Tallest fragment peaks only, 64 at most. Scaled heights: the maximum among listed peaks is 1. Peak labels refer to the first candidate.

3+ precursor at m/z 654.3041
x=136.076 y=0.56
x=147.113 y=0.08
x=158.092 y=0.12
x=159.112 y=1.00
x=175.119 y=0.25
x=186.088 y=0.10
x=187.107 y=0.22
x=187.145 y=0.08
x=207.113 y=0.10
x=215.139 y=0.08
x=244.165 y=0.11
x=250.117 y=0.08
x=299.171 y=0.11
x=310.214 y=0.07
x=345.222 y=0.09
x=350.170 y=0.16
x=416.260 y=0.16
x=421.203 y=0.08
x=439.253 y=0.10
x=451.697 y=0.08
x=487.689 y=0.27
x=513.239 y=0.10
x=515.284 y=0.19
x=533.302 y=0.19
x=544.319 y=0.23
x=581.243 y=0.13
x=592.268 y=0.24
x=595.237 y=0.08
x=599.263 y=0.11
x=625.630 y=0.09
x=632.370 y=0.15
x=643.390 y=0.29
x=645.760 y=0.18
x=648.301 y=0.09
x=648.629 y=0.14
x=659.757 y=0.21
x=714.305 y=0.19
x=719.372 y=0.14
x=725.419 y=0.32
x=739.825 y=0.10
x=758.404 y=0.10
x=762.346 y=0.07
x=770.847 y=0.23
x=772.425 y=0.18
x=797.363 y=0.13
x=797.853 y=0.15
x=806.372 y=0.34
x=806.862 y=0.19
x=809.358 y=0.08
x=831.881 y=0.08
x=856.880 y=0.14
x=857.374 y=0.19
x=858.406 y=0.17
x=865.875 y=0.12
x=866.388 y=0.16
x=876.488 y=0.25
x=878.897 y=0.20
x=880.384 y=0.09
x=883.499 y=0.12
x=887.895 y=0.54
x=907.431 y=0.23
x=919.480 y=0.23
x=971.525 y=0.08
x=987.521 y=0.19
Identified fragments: 175.119 (y1 +R), 345.222 (y3 +GL), 416.260 (y4 +A), 544.319 (y5 +Q), 643.390 (y6 +V), 772.425 (y7 +E), 987.521 (y9 +SQ), 599.263 (y11²⁺ +GD(k)), 714.305 (y13²⁺ +TE), 770.847 (y14²⁺ +L), 806.372 (y15²⁺ +A), 887.895 (y16²⁺ +Y), 592.268 (y16³⁺), 187.107 (b2 +SV), 350.170 (b3 +Y), 421.203 (b4 +A), 158.092 (y1-NH3), 762.346 (y14-NH3²⁺), 797.363 (y15-H2O²⁺), 797.853 (y15-NH3²⁺), 878.897 (y16-H2O²⁺), 159.112 (a2), 648.301 (precursor-H2O³⁺), 648.629 (precursor-NH3³⁺), 215.139 (int. LT), 299.171 (int. VQA), 136.076 (imm Y)
Proposed sequence: SVYALTEGDSQEVQAGLR, carrying a potassium ion in place of a proton (+37.956 Da) at an undetermined site - good
Organism: Bacillus atrophaeus

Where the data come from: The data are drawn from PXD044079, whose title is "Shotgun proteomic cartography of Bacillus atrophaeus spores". The sample derives from Bacillus atrophaeus ATCC 9372. Sample conditions: strain: ATCC 9372; material: spores; extract: SDS-PAGE single band, trypsin digest. The digesting enzyme was trypsin. The instrument used was Q Exactive HF.